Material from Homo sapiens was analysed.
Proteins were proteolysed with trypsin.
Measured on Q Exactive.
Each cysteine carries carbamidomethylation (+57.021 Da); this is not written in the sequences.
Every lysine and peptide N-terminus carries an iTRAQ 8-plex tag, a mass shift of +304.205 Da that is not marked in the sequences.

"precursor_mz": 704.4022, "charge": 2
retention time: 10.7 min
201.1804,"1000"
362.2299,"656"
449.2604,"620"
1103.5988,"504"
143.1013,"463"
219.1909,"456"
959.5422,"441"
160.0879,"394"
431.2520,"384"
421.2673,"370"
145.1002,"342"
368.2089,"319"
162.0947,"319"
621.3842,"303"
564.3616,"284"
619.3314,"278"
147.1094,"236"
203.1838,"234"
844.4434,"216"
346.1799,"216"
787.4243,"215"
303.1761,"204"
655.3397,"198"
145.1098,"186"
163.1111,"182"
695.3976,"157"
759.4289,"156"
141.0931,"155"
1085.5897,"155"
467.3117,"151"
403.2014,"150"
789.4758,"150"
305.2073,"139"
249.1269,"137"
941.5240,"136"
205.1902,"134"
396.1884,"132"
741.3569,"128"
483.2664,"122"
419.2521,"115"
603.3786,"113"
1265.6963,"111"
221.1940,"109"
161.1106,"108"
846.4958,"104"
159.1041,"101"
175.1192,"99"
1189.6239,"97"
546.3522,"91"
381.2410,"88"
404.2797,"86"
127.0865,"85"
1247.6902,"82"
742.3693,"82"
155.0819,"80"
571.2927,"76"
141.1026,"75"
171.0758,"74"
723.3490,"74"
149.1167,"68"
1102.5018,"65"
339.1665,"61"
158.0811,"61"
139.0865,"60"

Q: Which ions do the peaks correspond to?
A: 564.3616: y2+ +P(ox)K; 621.3842: y3+ +G; 789.4758: y5+ +PA; 846.4958: y6+ +G; 959.5422: y7+ +P(ox); 362.2299: b1+ +G; 449.2604: b2+ +S; 619.3314: b4+ +P(ox)G; 787.4243: b6+ +PA; 844.4434: b7+ +G; 546.3522: y2-H2O+; 431.2520: b2-H2O+; 421.2673: a2+; 759.4289: a6+; 695.3976: precursor-H2O++; 339.1665: internal P(ox)GPA; 396.1884: internal P(ox)GPAG

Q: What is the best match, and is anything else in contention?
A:
- GSP(ox)GPAGP(ox)K (prob. 0.90)

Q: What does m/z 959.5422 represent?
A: You are looking at y7+ at m/z 959.5422, which corresponds to the last 7 residues (PGPAGPK), charge 1+.